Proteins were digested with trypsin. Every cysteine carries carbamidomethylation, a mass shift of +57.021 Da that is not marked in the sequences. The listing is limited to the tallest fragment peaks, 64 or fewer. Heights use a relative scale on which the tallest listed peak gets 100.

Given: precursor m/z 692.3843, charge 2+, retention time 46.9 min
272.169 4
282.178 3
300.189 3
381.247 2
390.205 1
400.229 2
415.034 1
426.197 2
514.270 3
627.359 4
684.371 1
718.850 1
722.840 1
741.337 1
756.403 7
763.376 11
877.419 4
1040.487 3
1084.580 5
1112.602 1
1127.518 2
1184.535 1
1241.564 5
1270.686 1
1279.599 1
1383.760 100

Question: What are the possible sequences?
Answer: IVSVTQEINQPR (confident)

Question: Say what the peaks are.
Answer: [(272.169, "y2"), (282.178, "b3-H2O"), (300.189, "b3"), (381.247, "b4-H2O"), (400.229, "y3"), (514.270, "y4"), (627.359, "y5"), (756.403, "y6"), (1084.580, "y9"), (1112.602, "b10"), (1270.686, "y11"), (1383.760, "p")]